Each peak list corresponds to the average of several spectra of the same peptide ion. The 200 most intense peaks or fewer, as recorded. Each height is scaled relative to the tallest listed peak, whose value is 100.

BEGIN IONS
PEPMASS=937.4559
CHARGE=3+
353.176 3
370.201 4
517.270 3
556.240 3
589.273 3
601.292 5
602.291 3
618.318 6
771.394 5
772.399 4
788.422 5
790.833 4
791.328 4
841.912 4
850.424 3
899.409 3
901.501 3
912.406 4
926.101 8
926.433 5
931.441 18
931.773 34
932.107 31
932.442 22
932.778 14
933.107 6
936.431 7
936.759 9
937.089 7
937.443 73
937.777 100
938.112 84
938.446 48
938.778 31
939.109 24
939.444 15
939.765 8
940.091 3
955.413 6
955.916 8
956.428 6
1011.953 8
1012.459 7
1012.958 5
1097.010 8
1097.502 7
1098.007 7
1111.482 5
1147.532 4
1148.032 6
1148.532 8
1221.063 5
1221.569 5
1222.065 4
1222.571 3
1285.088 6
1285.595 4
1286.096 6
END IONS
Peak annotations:
b3-NH3	353.176
b3	370.201
b4	517.270
y8²⁺	556.240
y4	589.273
b5-NH3	601.292
b5-NH3 M+1	602.291
b5	618.318
b7-NH3	771.394
b7-NH3 M+1	772.399
b7	788.422
y12²⁺	790.833
y12²⁺ M+1	791.328
b15-NH3²⁺	841.912
b15²⁺	850.424
y6	899.409
b8	901.501
p-H2O³⁺	931.441
p-H2O³⁺ M+1	931.773
p-H2O³⁺ M+2	932.107
p-H2O³⁺ M+3	932.442
p³⁺	937.443
p³⁺ M+1	937.777
p³⁺ M+2	938.112
p³⁺ M+3	938.446
y15²⁺	955.413
y15²⁺ M+1	955.916
y15²⁺ M+2	956.428
y16²⁺	1011.953
y16²⁺ M+1	1012.459
y16²⁺ M+2	1012.958
y18²⁺	1097.010
y18²⁺ M+1	1097.502
y18²⁺ M+2	1098.007
y8	1111.482
y19²⁺	1147.532
y19²⁺ M+1	1148.032
y19²⁺ M+2	1148.532
y20²⁺	1221.063
y20²⁺ M+1	1221.569
y20²⁺ M+2	1222.065
y20²⁺ M+3	1222.571
y21²⁺	1285.088
y21²⁺ M+1	1285.595
y21²⁺ M+2	1286.096
ID: QLQFTGILSNKPEENPDFYNWNR
Certainty: 0.90
PTMs: none
Backbone bonds with an ion: 10 of 22
Order not fixed by the main ion series: Q1-L2, G6-I7, S9-K11, P12-N15, P16-D17, F18-Y19, N20-R23

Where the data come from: The sample is from Zea mays. The technique used to fragment the peptides was CID.